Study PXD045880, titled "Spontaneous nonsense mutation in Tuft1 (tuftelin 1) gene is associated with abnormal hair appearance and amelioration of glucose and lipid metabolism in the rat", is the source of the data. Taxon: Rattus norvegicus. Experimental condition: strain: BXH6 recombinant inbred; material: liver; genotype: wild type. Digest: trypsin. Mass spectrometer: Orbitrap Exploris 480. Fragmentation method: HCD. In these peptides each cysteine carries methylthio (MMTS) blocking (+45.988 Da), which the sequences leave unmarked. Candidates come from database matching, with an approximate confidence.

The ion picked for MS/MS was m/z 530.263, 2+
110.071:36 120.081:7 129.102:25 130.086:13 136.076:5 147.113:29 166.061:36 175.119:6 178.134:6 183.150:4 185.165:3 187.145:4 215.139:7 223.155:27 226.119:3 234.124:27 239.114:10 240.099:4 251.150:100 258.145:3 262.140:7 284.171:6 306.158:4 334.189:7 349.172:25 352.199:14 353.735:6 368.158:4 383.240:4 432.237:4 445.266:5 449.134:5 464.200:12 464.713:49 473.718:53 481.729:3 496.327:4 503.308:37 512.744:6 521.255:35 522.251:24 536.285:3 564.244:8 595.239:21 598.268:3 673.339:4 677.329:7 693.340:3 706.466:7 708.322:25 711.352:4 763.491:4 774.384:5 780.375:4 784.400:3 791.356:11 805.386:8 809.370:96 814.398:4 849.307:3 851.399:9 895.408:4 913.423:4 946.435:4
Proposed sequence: LHTIMDSDK (0.99)
Modifications: none
Molecular formula: C44H74N12O16S
Calculated mass: 1058.5066 Da
Matched intensity: 69%
Cleavages seen: 8 of 8
Observed mass: 1058.511 Da
Assigned peaks: y1 = 147.11, y2 = 262.14, y3 = 349.17, y4 = 464.20, y5 = 595.24, y6 = 708.32, y7 = 809.37, y8 = 946.44, y8^2 = 473.72, b2 = 251.15, b3 = 352.20, b6 = 711.35, y1-H2O = 129.10, y1-NH3 = 130.09, y7-H2O = 791.36, y8-H2O^2 = 464.71, b3-H2O = 334.19, b6-H2O = 693.34, b7-H2O = 780.38, a2 = 223.16, precursor-H2O^2 = 521.26, TI-CO internal = 187.15, TI internal = 215.14, HT internal = 239.11, MDSD internal = 449.13, imm(H) = 110.07